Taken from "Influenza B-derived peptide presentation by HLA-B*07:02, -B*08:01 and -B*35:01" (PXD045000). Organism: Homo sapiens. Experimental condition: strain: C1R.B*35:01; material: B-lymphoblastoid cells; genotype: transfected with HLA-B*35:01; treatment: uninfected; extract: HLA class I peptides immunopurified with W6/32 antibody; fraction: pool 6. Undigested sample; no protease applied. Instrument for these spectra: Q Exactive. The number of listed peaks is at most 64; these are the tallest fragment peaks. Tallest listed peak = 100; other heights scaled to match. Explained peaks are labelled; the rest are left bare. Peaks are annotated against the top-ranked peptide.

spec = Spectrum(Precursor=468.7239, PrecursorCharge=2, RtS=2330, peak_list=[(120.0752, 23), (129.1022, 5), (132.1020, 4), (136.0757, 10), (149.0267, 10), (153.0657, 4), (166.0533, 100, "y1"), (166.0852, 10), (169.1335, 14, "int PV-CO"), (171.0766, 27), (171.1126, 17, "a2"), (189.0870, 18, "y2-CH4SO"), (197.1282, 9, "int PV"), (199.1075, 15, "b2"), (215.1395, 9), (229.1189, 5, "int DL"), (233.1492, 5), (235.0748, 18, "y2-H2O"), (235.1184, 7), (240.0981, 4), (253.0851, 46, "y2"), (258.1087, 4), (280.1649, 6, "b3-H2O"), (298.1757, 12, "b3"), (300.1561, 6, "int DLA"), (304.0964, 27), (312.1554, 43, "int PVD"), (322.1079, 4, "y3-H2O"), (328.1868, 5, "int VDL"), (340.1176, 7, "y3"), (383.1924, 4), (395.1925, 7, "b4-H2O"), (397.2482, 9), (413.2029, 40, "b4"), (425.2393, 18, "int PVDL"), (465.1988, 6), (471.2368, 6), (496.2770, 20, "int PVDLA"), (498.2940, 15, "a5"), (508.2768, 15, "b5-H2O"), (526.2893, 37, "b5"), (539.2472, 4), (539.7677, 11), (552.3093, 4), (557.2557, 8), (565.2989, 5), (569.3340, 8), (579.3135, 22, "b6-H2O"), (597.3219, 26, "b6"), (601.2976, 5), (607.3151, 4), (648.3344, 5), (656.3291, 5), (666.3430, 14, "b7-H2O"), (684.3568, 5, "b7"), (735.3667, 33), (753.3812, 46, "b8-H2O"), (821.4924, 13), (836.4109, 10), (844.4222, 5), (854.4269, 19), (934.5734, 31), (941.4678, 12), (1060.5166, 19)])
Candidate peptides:
1) TPVDLASSM(ox), 99%
Modifications: oxidation on M9; Chemical formula: C38H65N9O16S; Precursor mass error: +6.7 ppm; Matched intensity: 61%; Backbone bonds with an ion: 7 of 8; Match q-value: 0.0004; Order taken from the database: T1-P2